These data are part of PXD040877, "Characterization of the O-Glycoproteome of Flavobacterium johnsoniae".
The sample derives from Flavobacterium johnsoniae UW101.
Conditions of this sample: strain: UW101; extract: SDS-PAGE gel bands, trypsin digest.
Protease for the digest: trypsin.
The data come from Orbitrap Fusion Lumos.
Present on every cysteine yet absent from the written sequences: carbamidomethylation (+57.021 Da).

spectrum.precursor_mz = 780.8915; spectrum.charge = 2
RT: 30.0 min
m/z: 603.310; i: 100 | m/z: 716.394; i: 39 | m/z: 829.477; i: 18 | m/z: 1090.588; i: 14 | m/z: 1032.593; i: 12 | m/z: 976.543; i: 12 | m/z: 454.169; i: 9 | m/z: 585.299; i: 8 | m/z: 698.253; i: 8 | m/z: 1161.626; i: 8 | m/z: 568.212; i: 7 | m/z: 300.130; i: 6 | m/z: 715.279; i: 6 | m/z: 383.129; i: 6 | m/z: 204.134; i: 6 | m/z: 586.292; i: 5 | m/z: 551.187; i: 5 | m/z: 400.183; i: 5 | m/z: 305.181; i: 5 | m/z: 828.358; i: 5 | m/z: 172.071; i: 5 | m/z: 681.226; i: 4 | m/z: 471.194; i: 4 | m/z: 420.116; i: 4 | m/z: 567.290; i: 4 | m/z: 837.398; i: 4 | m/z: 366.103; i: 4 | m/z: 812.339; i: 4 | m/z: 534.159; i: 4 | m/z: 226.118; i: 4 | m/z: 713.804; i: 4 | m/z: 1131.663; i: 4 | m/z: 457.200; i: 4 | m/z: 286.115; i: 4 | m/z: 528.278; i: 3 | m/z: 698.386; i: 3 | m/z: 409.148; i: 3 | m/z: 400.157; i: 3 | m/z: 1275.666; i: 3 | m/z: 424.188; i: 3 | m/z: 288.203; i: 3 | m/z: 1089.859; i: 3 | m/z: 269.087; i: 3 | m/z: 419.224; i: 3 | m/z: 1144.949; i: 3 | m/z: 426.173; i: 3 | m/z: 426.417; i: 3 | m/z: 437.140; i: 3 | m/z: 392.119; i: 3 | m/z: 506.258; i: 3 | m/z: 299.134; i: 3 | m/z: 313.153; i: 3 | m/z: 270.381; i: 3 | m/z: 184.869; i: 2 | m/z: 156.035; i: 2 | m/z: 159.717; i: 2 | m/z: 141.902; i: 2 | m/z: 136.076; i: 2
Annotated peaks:
* 204.134 = y2
* 305.181 = y3
* 419.224 = y4
* 506.258 = y5
* 603.310 = y6
* 716.394 = y7
* 829.477 = y8
* 976.543 = y9
* 1090.588 = y10
* 1161.626 = y11
* 1275.666 = y12
* 172.071 = b2
* 286.115 = b3
* 400.157 = b4
* 471.194 = b5
* 585.299 = y6-H2O
* 698.386 = y7-H2O
* 269.087 = b3-NH3
* 383.129 = b4-NH3
* 454.169 = b5-NH3
* 568.212 = b6-NH3
* 715.279 = b7-NH3
* 828.358 = b8-NH3
* 299.134 = int PSN
* 300.130 = int NNA
* 400.183 = int PSNT
* 457.200 = int PSNTG
Sequences that fit:
  NGNNANFILPSNTGK - secure
Modifications: none
Monoisotopic mass: 1559.7692 Da
Mass error: -0.5 ppm
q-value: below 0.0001
Protein: Secretion system C-terminal sorting domain-containing protein (Fjoh_1188, A5FKP5)
Protein's organism: Flavobacterium johnsoniae
Order taken from the database: N1-G2, G14-K15